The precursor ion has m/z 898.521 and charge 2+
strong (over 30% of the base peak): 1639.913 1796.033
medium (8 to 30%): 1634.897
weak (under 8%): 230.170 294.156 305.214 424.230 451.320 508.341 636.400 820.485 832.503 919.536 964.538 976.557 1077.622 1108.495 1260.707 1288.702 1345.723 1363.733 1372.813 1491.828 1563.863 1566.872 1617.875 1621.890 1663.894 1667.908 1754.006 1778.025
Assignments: y1 +K(tmtpro) (451.320), y2 +G (508.341), y3 +Q (636.400), y5 +PS (820.485), b9 (976.557), b12 +PSQ (1288.702), b13 +G (1345.723), a12 (1260.707), precursor (1796.033), whole tag (305.214)
ID: NIVTPRTPPPSQGK(tmtpro)
ID confidence: 85%
Other candidates: other 15%
Chemical formula: C73[13C]7H135N21[15N]2O23
Theoretical neutral mass: 1795.0277 Da
Matched intensity: 46%
Bond coverage: 4 of 13
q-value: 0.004
Neutral mass: 1795.027 Da
Residues the ladder does not order: N1-P9, P10-S11

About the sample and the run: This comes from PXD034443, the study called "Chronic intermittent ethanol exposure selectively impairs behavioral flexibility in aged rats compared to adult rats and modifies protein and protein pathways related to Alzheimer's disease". Origin (species): Rattus norvegicus. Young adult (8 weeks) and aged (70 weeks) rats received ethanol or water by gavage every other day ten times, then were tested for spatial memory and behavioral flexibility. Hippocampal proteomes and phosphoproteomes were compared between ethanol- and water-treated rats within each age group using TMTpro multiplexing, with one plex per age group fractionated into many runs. Sample details: material: hippocampus; time: young adult (8 weeks old at start); tmt mix: ethanol gavage and water gavage rats; fraction: 2. Enzyme: trypsin. Acquisition was done on Q Exactive HF.